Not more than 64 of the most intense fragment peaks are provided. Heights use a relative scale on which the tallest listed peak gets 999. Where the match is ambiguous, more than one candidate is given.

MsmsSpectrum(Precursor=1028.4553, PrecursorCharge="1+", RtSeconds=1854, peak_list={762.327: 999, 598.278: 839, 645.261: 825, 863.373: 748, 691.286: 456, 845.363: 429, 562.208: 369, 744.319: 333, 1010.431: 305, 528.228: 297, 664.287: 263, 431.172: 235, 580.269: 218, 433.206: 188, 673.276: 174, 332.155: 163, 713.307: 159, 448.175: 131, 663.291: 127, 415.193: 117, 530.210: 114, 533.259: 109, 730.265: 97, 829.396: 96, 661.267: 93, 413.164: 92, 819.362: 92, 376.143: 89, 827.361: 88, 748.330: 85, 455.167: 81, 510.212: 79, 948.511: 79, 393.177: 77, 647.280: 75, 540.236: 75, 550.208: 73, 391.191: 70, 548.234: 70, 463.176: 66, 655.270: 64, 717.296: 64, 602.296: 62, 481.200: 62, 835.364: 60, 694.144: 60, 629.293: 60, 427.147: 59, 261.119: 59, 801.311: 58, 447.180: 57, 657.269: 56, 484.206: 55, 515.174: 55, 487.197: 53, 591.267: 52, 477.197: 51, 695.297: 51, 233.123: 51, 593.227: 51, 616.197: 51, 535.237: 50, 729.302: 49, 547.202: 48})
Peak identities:
y5	598.278
y6	713.307
b4	431.172
b5	528.228
b6	691.286
b7	762.327
b8	863.373
y5-H2O	580.269
y6-H2O	695.297
b4-H2O	413.164
b5-H2O	510.212
b6-H2O	673.276
b7-H2O	744.319
b8-H2O	845.363
a6	663.291
a8	835.364
precursor-H2O	1010.431
internal PY-CO	233.123
internal PY	261.119
internal PYA	332.155
internal DPY	376.143
internal PYAT	433.206
internal DPYA	447.180
Likeliest peptide: TVDDPYATF
How sure: 99%
PTMs: none
Chemical formula: C47H65N9O17
Theoretical neutral mass: 1027.4498 Da
Precursor error: -1.8 ppm
Matched intensity: 60%
Backbone bonds with an ion: 6 of 8
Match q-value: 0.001
Protein match: Cofilin-1 (CFL1, P23528)
Protein's organism: Homo sapiens
Observed mass: 1027.448 Da

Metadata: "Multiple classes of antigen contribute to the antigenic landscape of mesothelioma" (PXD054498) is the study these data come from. The sample was obtained from Homo sapiens. Sample conditions: material: pleural effusion cells; clinical group: epithelioid malignant pleural mesothelioma; extract: HLA class I peptides (W6/32 immunoprecipitation). Protease treatment was omitted before the peptides were measured. The mass spectrometer used for acquisition was Bruker Daltonics timsTOF series.